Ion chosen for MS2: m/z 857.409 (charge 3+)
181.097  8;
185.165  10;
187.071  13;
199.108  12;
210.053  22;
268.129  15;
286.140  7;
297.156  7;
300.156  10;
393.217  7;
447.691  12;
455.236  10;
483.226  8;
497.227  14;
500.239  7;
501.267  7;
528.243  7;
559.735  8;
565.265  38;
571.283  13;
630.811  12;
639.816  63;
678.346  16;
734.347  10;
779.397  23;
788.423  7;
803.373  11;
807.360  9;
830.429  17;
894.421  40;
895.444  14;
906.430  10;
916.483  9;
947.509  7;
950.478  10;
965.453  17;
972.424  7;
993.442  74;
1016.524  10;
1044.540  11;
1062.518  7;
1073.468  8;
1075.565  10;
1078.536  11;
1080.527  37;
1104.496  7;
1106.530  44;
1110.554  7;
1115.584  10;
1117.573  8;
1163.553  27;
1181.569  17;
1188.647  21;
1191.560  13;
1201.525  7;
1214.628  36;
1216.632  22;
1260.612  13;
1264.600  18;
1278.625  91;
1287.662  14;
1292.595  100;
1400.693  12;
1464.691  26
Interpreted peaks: 393.217 y3+, 565.265 y5+, 678.346 y6+, 779.397 y7+, 894.421 y8+, 1080.527 y10+, 1181.569 y11+, 1278.625 y12+, 639.816 y12++, 1464.691 y14+, 187.071 b2+, 571.283 b5+, 734.347 b6+, 447.691 b7++, 993.442 b8+, 497.227 b8++, 1106.530 b9+, 1163.553 b10+, 1292.595 b11+, 501.267 y5-CH4SO+, 830.429 y8-CH4SO+, 1016.524 y10-CH4SO+, 1062.518 y10-H2O+, 1117.573 y11-CH4SO+, 1214.628 y12-CH4SO+, 1260.612 y12-H2O+, 630.811 y12-H2O++, 1400.693 y14-CH4SO+, 965.453 a8+, 1078.536 a9+, 1264.600 a11+, 181.097 internal PT-H2O, 199.108 internal PT, 268.129 internal PTS-H2O, 286.140 internal PTS, 300.156 internal IGE
Proposed sequence: GERLDYC(cam)VIGEPTSVDTLGDM(ox)VK [firm, 99%]
Elemental formula: C108H176N28O40S2
Monoisotopic mass: 2569.2040 Da
Bonds covered: 15 of 22
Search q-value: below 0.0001
Order not shown by the fragments: G1-E2, R3-D5, S14-V15, G19-D20, M21-K23

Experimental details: Biological source: Cupriavidus necator H16. The study asks how the chemolithoautotroph Cupriavidus necator H16 allocates its proteome across growth conditions. Cells were grown in chemostats limited by fructose, formate, succinate or ammonium, with the dilution (growth) rate raised stepwise from 0.05 to 0.25 per hour. Steady-state proteomes were quantified label-free and used to constrain a resource balance analysis model. Sample details: strain: H16 (DSM 428); genome: GCA_000009285.2; material: whole cells; setting: chemostat steady state; medium: minimal medium, ammonium limitation (fructose carbon source); dilution rate: 0.20 per hour. Digested with trypsin. Recorded with HCD fragmentation (instrument: Q Exactive HF).